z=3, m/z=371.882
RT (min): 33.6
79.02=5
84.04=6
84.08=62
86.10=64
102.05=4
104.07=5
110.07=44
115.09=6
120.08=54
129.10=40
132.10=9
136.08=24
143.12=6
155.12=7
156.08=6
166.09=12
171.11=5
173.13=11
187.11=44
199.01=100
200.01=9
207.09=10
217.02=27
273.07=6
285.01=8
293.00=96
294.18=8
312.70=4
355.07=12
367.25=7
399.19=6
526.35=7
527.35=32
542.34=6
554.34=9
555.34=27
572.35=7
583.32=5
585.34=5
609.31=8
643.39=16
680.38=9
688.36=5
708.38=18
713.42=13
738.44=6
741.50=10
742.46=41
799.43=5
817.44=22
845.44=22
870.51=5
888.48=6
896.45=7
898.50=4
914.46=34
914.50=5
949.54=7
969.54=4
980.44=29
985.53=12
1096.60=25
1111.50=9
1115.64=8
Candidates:
* KASELYKKF, confident
Mods: none
Calculated monoisotopic mass: 1112.6230 Da
Cleavages seen: 5 of 8
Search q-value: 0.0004
Order taken from the database: S3-L5, Y6-K7
Annotated peaks: imm(L/I) = 86.10, imm(K-NH3) = 84.08, imm(F) = 120.08, imm(Y) = 136.08, y1 = 166.09, y8 = 985.53, y2 = 294.18, b4-NH3 = 399.19, imm(E-H2O) = 84.04, y4 = 585.34, y7 = 914.50, imm(E) = 102.05

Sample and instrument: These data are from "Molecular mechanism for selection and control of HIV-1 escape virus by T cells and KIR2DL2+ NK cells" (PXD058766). The study's record names Homo sapiens and Human immunodeficiency virus 1. The sample: strain: CD4.221-C*12:02; material: B lymphoblastoid cells; treatment: HIV-1 NL4-3 PolV472A infection; genotype: virus Pol V472A mutant; time: 3 days post infection; extract: HLA class I peptides (W6/32 immunoprecipitation); fraction: even fraction pool. Note that the peptides were measured with no protease digestion. Spectra were acquired on Q Exactive HF.